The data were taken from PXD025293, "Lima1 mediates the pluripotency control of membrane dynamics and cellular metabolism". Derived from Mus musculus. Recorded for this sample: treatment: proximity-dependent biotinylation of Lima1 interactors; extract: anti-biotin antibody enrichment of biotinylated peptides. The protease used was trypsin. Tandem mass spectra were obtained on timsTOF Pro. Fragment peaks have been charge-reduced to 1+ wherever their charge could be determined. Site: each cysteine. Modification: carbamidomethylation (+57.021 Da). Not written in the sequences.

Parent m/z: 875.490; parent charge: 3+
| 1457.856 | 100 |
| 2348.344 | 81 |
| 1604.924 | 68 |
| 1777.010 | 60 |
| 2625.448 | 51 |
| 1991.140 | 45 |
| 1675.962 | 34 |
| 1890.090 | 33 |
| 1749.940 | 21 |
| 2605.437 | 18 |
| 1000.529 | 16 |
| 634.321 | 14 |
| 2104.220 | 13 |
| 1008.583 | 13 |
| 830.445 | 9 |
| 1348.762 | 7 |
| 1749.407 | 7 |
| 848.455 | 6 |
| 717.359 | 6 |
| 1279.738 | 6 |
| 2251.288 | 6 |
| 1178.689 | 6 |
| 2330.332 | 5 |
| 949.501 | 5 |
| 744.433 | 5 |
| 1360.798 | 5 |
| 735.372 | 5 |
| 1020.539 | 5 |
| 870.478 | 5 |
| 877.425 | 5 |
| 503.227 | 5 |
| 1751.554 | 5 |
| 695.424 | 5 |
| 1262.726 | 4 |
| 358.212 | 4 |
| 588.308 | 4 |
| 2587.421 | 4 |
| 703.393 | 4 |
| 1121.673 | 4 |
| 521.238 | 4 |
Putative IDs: {"EFPFLTLTAFPPGLLVHVGGVVSAR": "fairly high, 90%"}
Mods: none; Intensity explained: 74%; Backbone bonds with an ion: 11 of 24; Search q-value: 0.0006
Explained peaks:
m/z 744.43: y8
m/z 1360.80: y14
m/z 1457.86: y15
m/z 1604.92: y16
m/z 1675.96: y17
m/z 1777.01: y18
m/z 1890.09: y19
m/z 1991.14: y20
m/z 2104.22: y21
m/z 2251.29: y22
m/z 2348.34: y23
m/z 521.24: b4
m/z 634.32: b5
m/z 735.37: b6
m/z 848.46: b7
m/z 949.50: b8
m/z 1020.54: b9
m/z 2330.33: y23-H2O
m/z 503.23: b4-H2O
m/z 717.36: b6-H2O
m/z 830.45: b7-H2O
m/z 358.21: internal PFL